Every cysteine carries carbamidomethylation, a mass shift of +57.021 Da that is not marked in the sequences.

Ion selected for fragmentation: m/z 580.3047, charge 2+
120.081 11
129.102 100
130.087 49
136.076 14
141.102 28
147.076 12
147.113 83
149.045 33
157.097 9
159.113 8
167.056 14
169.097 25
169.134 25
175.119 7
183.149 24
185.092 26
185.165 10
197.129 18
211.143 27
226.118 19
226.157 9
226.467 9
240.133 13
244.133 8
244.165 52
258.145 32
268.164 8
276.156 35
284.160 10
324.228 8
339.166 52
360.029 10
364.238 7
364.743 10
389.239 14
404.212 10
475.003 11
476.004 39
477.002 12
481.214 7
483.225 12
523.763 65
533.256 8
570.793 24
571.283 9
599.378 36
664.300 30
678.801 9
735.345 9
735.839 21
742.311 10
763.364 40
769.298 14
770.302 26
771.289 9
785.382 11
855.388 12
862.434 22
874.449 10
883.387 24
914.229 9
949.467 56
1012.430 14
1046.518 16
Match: LPSVVMEQEK
Certainty: 99%
Not ruled out: nothing close
Modifications: none
Elemental formula: C50H86N12O17S
Precursor error: -0.5 ppm
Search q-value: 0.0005
Measured neutral mass: 1158.595 Da
Peak identities:
y_1-H2O 129.102
y_1 147.113
y_9^2 523.763
y_8 949.467
y_1-NH3 130.087
y_6 763.364
y_2 276.156
y_2-H2O 258.145
y_5 664.300
b_2 211.143
a_2 183.149
y_7 862.434
y_9 1046.518
y_3 404.212
internal PSV 284.160
y_4 533.256

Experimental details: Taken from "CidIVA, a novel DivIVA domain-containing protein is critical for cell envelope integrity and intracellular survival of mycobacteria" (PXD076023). Experimental condition: organism: Mycobacterium smegmatis; material: cell lysate immunoprecipitate; treatment: anti-FLAG pull-down; time: 12 h growth. Proteins were proteolysed with trypsin. Tandem mass spectra were obtained on orbitrap by means of HCD fragmentation.